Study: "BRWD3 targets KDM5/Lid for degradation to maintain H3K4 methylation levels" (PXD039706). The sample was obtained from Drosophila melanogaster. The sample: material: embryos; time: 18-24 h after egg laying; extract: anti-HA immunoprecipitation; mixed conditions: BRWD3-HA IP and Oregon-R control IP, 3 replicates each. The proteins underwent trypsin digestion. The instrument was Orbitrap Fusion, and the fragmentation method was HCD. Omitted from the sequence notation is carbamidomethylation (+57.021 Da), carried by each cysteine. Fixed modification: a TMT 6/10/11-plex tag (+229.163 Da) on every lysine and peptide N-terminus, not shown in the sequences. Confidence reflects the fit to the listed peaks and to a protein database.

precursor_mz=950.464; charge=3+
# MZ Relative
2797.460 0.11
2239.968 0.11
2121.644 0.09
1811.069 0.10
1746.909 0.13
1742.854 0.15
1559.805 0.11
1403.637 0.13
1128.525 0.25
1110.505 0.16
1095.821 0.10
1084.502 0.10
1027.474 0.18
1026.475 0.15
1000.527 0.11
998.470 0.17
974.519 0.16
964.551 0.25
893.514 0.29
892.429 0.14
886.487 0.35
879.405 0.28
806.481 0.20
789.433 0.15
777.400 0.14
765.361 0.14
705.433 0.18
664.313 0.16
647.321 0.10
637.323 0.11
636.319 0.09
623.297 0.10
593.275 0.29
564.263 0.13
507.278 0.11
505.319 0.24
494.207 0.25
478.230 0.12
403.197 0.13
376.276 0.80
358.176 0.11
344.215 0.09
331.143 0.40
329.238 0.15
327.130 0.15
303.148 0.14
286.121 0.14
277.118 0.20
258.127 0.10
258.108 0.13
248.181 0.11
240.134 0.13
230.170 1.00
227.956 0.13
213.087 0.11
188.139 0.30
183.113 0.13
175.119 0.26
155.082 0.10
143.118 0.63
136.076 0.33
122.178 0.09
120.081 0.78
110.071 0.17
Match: NYEENFTFEVM(+15.99)TVNPSYYK
Match probability: 0.99
Mods: oxidation on M11 | Chemical formula: C125[13C]8H191N25[15N]2O40S | Calculated mass: 2848.3671 Da | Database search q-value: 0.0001 | Observed mass: 2848.370 Da | Residues whose order the peaks leave open: T7-E9, V10-V13, S16-Y18
Peak identities: immonium F = 120.081, immonium Y = 136.076, intact tag = 230.170, b1 = 344.215, y1 = 376.276, b2 = 507.278, b3 = 636.319, b4 = 765.361, y4 = 789.433, b5 = 879.405, y5 = 886.487, y6 = 1000.527, b6 = 1026.475, b6 iso1 = 1027.474, b7-NH3 = 1110.505, b9 = 1403.637